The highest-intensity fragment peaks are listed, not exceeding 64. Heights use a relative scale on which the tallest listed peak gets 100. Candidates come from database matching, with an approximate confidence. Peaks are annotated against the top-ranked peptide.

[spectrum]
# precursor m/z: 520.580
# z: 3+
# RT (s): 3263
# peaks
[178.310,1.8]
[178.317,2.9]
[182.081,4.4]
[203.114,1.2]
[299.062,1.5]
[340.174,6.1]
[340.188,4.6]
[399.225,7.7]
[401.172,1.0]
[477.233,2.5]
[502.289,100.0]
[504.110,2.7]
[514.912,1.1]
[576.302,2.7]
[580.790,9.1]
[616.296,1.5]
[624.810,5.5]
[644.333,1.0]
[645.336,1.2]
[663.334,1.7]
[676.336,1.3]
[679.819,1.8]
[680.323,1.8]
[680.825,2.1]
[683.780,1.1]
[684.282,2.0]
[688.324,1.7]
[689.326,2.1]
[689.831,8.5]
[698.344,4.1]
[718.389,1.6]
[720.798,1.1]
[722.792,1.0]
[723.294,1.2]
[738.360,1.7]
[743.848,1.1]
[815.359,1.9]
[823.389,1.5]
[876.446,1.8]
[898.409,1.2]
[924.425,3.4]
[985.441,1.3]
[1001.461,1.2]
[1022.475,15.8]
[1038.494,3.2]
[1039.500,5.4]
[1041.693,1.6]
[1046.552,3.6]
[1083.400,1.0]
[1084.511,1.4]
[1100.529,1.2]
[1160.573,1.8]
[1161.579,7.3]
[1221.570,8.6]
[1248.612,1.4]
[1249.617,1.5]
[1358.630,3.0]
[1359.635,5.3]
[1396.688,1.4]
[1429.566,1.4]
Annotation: 182.081 -> y1 | 815.359 -> y8 | 1001.461 -> y10 | 1100.529 -> y11 | 898.409 -> z9 | 985.441 -> z10 | 1084.511 -> z11 | 1221.570 -> z12 | 1358.630 -> z13 | 679.819 -> z13++ | 743.848 -> z14++ | 616.296 -> b13++ | 689.831 -> b14++ | 203.114 -> c2 | 340.174 -> c3 | 477.233 -> c4 | 576.302 -> c5 | 663.334 -> c6 | 876.446 -> c9 | 1046.552 -> c11 | 1161.579 -> c12 | 1248.612 -> c13 | 624.810 -> c13++ | 698.344 -> c14++ | 401.172 -> z3+H | 1359.635 -> z13+H | 680.825 -> b14-H2O++ | 1160.573 -> c12-H | 680.323 -> z13++ 13C | 1249.617 -> c13 13C
Putative peptide: GQHHVSVGGLGDSFY
Reliability: very high, 99%
Formula: C69H98N20O22
Calculated monoisotopic mass: 1558.7165 Da
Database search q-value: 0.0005
From protein: Mannosyl-oligosaccharide 1,2-alpha-mannosidase IA (MAN1A1, P33908)
Taxon: Homo sapiens
Order not shown by the fragments: L10-G11

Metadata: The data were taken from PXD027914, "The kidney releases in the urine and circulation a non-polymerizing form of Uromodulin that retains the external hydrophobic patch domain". Origin (species): Homo sapiens. Recorded for this sample: method: Orbitrap Fusion Lumos, chymotrypsin digest, EThcD. The proteins underwent chymotrypsin digestion. The data were collected using EThcD fragmentation.